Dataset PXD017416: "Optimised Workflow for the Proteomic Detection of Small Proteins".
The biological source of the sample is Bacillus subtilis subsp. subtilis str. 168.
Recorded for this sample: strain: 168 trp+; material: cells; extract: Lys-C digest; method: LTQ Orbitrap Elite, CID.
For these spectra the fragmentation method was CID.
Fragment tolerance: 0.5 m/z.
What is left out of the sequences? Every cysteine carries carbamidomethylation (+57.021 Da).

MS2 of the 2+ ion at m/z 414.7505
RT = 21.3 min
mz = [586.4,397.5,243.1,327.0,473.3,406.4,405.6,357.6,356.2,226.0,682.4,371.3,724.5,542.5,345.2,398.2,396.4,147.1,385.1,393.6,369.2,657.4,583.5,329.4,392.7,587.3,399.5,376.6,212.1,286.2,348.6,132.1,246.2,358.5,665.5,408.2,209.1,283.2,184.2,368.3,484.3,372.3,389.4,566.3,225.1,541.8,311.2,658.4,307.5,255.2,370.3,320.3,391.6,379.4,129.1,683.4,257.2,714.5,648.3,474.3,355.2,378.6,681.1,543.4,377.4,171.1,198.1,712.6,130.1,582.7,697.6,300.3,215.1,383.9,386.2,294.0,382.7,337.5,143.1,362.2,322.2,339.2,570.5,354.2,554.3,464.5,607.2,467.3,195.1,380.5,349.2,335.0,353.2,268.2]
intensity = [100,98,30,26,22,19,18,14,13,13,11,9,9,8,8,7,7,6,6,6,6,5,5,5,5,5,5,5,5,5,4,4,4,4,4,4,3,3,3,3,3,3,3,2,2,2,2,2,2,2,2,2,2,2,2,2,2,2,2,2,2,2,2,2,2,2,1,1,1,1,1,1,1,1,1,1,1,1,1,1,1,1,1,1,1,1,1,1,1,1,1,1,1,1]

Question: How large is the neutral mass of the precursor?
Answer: Applying (m/z − 1.00728) × 2 yields 827.486 Da.

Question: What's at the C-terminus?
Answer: Lysine [K].

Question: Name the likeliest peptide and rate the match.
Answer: NQIQVVK
Confidence: 99%

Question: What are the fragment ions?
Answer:
147.1: y1 +K
246.2: y2 +V
345.2: y3 +V
473.3: y4 +Q
586.4: y5 +I
357.6: y6++ +Q
243.1: b2 +NQ
356.2: b3 +I
484.3: b4 +Q
682.4: b6 +VV
225.1: b2-H2O
226.0: b2-NH3
566.3: b5-NH3
405.6: p-H2O++
474.3: y4 isotope
587.3: y5 isotope
683.4: b6 isotope

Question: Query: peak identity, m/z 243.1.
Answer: m/z 243.1, ion b2, the first 2 residues (NQ), charge 1+.

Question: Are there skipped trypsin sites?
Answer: Missed sites: 0.